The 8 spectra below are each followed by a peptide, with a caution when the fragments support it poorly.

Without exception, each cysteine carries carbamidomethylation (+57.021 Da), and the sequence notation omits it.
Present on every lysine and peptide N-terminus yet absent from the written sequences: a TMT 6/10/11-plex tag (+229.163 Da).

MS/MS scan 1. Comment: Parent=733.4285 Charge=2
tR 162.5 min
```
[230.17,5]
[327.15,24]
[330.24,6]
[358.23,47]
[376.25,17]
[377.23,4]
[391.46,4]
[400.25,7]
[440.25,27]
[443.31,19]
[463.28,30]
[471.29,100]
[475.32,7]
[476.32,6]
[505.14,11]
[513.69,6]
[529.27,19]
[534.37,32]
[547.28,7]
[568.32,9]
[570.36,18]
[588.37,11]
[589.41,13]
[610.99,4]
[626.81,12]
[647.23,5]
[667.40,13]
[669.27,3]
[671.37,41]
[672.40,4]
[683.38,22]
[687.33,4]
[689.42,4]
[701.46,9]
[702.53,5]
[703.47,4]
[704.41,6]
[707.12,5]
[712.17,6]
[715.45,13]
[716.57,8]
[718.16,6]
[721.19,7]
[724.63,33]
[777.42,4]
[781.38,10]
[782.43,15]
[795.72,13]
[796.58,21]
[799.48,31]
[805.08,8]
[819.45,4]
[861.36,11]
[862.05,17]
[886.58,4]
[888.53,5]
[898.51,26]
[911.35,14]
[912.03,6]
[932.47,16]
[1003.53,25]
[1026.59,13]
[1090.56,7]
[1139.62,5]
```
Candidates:
1. PGSPVQHTGK - high, 99%
Assignments:
b1: 327.15
y1-H2O: 358.23
y1: 376.25
y1 13C: 377.23
y5²⁺: 400.25
a3: 443.31
b3: 471.29
y3: 534.37
b4: 568.32
y9²⁺: 570.36
b5: 667.40
y4: 671.37
y4 13C: 672.40
precursor-H2O²⁺: 724.63
b6-H2O: 777.42
y5-H2O: 781.38
y5-NH3: 782.43
y5: 799.48
y6: 898.51
b7: 932.47
b9: 1090.56
y9: 1139.62

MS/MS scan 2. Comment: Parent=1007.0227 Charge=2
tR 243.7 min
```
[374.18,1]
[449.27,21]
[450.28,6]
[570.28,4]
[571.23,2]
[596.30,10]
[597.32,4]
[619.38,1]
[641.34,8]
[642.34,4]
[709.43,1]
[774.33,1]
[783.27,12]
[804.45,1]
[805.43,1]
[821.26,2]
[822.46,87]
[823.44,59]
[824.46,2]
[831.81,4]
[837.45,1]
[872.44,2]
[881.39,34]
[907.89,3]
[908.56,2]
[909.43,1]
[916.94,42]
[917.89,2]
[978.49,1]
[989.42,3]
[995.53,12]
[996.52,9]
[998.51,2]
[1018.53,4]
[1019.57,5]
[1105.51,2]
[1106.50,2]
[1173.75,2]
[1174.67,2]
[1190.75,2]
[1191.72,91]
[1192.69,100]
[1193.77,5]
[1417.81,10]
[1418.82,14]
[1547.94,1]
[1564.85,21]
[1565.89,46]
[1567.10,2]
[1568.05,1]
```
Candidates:
1. YILSDSSPVPEFPVAY - fairly high, 90%
Assignments:
y4: 449.27
y4 13C: 450.28
y5: 596.30
y5 13C: 597.32
y7: 822.46
y7 13C: 823.44
b6: 908.56
b7: 995.53
y9: 1018.53
b9-H2O: 1173.75
b9: 1191.72
y11: 1192.69
y11 13C: 1193.77
b11: 1417.81
b12: 1564.85

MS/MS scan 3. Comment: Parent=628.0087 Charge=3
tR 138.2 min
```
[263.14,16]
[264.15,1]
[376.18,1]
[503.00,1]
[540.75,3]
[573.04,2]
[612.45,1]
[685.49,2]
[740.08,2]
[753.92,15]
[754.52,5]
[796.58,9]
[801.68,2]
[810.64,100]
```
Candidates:
1. QVFGQTTIHQHIPF - low, 60%
Assignments:
y2: 263.14
b12³⁺: 540.75
b11²⁺ or y13-H2O²⁺: 753.92
b12-H2O²⁺: 801.68
b12²⁺: 810.64

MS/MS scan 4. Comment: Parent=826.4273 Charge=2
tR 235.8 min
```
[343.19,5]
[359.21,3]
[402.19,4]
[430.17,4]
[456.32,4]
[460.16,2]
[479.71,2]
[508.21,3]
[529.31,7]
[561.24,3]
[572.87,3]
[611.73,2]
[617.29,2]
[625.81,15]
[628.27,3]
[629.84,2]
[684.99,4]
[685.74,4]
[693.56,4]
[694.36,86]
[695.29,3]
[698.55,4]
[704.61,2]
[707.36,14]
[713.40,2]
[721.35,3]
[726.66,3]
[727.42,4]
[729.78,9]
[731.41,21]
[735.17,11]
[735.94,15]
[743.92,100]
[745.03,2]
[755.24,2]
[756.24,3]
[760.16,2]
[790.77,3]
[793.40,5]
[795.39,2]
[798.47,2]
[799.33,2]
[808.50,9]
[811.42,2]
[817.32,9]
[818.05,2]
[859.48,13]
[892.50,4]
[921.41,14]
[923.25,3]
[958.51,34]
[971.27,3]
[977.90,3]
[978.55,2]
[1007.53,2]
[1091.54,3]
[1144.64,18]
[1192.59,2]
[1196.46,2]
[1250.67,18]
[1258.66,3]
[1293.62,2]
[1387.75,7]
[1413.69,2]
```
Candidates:
1. ETTGIQVWNEVF - high, 99%
Assignments:
b1: 359.21
y4: 508.21
b3: 561.24
y5: 694.36
y5 13C: 695.29
b5-H2O: 713.40
b5: 731.41
y6: 793.40
precursor-H2O²⁺: 817.32
b6: 859.48
y7: 921.41
b7: 958.51
y9: 1091.54
b8: 1144.64
b9: 1258.66
y11: 1293.62
b10: 1387.75

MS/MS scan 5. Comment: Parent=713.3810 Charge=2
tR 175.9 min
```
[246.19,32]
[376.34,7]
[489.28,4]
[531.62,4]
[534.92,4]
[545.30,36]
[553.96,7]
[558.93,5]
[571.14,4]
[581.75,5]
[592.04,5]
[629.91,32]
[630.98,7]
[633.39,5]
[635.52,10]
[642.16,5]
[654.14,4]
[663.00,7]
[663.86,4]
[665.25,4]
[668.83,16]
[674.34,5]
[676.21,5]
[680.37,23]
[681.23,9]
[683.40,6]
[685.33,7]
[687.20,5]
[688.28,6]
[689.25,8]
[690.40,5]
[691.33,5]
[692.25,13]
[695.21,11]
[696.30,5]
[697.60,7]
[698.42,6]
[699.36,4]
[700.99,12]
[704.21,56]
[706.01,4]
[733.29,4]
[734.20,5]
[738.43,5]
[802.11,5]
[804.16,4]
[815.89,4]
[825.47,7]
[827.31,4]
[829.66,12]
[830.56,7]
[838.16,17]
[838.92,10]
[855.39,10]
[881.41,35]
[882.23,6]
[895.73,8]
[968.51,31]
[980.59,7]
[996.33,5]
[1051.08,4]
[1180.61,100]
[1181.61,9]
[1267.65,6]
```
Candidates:
1. SLDFYIPDAR - high, 99%
Assignments:
y2: 246.19
b3: 545.30
b4-H2O: 674.34
b4: 692.25
precursor-H2O²⁺: 704.21
b5: 855.39
y7: 881.41
y7 13C: 882.23
b6: 968.51
b8: 1180.61
b8 13C: 1181.61

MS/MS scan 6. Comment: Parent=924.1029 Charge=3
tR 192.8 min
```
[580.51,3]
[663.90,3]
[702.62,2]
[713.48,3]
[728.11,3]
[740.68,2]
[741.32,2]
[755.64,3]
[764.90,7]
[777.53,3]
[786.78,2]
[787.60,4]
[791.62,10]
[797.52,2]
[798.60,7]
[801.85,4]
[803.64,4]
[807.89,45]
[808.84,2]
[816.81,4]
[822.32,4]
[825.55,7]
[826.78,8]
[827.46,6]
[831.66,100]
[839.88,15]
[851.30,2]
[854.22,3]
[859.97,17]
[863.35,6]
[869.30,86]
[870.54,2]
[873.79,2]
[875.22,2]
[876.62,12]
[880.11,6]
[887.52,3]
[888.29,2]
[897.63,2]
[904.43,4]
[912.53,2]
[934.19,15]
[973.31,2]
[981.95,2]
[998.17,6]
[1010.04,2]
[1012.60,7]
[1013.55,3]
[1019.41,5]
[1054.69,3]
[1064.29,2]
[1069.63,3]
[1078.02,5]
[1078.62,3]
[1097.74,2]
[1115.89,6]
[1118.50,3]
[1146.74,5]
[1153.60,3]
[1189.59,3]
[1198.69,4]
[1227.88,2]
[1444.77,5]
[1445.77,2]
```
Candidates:
1. SPSIVLADADMDHAVDQCHEALF - high, 99%
Assignments:
y11²⁺: 663.90
b5: 713.48
b13²⁺: 791.62
a6: 798.60
b20³⁺: 807.89
b14²⁺: 826.78
b21³⁺: 831.66
b22³⁺: 869.30
b15²⁺: 876.62
b7: 897.63
y7: 904.43
b16²⁺: 934.19
b17²⁺: 998.17
b8: 1012.60
b8 13C: 1013.55
y8: 1019.41
b18²⁺: 1078.02
y9: 1118.50
b19²⁺: 1146.74
y10: 1189.59
b10: 1198.69
b12: 1444.77
b12 13C: 1445.77

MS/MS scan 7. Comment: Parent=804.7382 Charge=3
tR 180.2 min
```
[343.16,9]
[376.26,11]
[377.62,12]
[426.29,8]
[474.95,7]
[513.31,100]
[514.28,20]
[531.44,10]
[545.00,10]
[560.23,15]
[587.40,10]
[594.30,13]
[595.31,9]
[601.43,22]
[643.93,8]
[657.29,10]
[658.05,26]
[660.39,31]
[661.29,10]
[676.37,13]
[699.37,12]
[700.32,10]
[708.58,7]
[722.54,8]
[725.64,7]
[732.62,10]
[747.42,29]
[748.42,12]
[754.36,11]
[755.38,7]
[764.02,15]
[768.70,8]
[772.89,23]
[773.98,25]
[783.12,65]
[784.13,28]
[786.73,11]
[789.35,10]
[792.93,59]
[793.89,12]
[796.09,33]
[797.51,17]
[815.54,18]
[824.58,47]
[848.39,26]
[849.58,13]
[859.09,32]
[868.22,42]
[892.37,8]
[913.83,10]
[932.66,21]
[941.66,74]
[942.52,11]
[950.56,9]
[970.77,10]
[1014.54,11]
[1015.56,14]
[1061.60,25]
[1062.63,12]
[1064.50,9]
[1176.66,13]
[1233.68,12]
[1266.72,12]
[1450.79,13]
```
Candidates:
1. ICGPPPPIDN(+0.98)GDTTSFPLQR - fairly high, 90%
Assignments:
b1: 343.16
b6²⁺: 426.29
b7²⁺: 474.95
y4: 513.31
y4 13C: 514.28
b3: 560.23
b4: 657.29
y5: 660.39
y5 13C: 661.29
y12²⁺: 676.37
b12²⁺ or y13²⁺: 732.62
y6: 747.42
y6 13C: 748.42
b5: 754.36
b13-H2O²⁺: 773.98
b13²⁺: 783.12
b14-H2O²⁺: 824.58
y7: 848.39
y7 13C: 849.58
b15-H2O²⁺: 868.22
b16-H2O²⁺: 941.66
b16²⁺: 950.56
b8: 1061.60
b8 13C: 1062.63
y9: 1064.50
b9: 1176.66

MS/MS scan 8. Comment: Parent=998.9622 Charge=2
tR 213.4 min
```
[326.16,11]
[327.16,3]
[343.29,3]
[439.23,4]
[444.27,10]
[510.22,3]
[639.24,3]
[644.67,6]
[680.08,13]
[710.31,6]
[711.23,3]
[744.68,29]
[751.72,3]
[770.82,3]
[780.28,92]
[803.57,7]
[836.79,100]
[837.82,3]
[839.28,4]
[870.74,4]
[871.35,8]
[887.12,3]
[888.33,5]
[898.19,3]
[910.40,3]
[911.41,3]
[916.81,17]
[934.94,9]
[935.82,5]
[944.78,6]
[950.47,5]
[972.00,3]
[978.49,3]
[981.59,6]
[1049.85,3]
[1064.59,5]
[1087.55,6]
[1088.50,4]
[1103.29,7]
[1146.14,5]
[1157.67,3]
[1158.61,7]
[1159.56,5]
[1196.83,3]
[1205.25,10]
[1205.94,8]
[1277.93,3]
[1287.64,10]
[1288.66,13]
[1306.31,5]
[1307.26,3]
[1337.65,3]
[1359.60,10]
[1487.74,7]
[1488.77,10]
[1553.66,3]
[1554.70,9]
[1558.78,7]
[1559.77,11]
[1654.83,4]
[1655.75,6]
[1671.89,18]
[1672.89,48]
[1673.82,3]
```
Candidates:
1. LTPGCEAEAEAEAICF - fairly high, 90%
Assignments:
y2: 326.16
b1: 343.29
y3: 439.23
b2: 444.27
y4: 510.22
y5: 639.24
y6: 710.31
y6 13C: 711.23
y7: 839.28
y8: 910.40
b8: 1087.55
b8 13C: 1088.50
b9: 1158.61
b9 13C: 1159.56
b10: 1287.64
b12: 1487.74
y14: 1553.66
b13: 1558.78
b14: 1671.89

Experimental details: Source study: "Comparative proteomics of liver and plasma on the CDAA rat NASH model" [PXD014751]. The specimen is from Rattus norvegicus. The sample: strain: Han Wistar (RjHan:WI); time: 12 weeks on diet; diet: CDAA and CSAA animals mixed in one TMT plex. The proteins had been digested by trypsin. Instrument and fragmentation method: Orbitrap Fusion Lumos, CID. MS2 resolution: low (0.5 m/z tolerance).